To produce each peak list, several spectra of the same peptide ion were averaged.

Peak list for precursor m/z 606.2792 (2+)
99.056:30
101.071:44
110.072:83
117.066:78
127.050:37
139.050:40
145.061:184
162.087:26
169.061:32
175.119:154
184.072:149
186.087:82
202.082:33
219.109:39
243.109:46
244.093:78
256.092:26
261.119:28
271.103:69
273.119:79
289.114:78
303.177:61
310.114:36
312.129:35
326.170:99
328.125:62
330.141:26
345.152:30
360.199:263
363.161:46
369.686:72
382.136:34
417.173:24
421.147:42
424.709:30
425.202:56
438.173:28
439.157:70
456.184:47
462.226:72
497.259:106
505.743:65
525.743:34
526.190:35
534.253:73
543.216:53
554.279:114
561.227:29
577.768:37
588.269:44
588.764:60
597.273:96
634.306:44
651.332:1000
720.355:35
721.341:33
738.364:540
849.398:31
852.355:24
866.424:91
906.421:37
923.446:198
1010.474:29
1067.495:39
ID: GSGSGQSPGHGQR
P(correct): 99%
Elemental formula: C46H74N20O19
Protein match: Hornerin (HRNR, Q86YZ3)
Order taken from the database: none
Interpreted peaks: y1 175.119, y2 303.177, y3 360.199, y4 497.259, y5 554.279, y6 651.332, y6(2+) 326.170, y7 738.364, y7(2+) 369.686, y8 866.424, y9 923.446, y9(2+) 462.226, y10 1010.474, y10(2+) 505.743, y11 1067.495, y11(2+) 534.253, y12(2+) 577.768, b2 145.061, b3 202.082, b4 289.114, b7 561.227, b10 852.355, y6-NH3 634.306, y7-H2O 720.355, y7-NH3 721.341, y8-NH3 849.398, y8-H2O(2+) 424.709, y8-NH3(2+) 425.202, y9-NH3 906.421, y11-NH3(2+) 525.743, b2-H2O 127.050, b3-H2O 184.072, b4-H2O 271.103, b5-H2O 328.125, b6-H2O 456.184, b7-H2O 543.216, a2 117.066, a4 261.119, prec-H2O(2+) 597.273, internal GQ 186.087, internal SGQ 273.119, internal GSGQ 330.141, imm Q 101.071, imm H 110.072

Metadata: The specimen is from Homo sapiens. Fragmentation | HCD.